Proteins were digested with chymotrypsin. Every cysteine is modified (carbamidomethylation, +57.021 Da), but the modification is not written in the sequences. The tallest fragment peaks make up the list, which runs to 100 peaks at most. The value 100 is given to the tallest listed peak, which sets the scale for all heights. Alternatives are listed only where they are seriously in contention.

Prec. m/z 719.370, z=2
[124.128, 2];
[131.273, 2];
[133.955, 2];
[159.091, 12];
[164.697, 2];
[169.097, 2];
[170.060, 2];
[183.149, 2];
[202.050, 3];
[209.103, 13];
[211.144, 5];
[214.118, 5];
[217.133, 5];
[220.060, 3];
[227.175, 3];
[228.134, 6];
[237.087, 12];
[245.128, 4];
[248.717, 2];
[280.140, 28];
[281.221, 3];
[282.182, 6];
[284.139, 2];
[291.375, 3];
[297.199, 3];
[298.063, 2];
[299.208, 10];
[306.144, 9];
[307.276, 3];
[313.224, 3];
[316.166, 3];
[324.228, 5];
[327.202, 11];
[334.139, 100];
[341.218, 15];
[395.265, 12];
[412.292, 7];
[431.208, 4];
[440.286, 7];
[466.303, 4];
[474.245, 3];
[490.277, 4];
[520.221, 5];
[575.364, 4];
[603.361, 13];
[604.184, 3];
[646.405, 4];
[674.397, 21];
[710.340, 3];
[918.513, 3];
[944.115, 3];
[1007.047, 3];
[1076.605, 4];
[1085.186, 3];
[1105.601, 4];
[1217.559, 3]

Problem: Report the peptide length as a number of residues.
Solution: The peptide is 12 residues long.

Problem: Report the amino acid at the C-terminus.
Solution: W (tryptophan).

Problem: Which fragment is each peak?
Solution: y1 +W(+31.99) (237.087), y2 +P (334.139), y3 +W (520.221), b2 +AH (209.103), b3 +A (280.140), b5 +PI (490.277), b6 +L (603.361), b7 +A (674.397), b9 +PF (918.513), a6 (575.364), a7 (646.405), internal AP (169.097), internal PI-CO (183.149), internal PI (211.144), internal PF-CO (217.133), internal IL (227.175), internal PF (245.128), internal API (282.182), internal WP (284.139), internal APF (316.166), internal PIL (324.228), internal APIL (395.265), internal PFW (431.208), W immonium (159.091)

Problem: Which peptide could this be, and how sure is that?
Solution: AHAPILAPFWPW(+31.99)
Confidence in the match: 0.90

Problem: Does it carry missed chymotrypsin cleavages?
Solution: Total missed: 2 (after L6 and F9).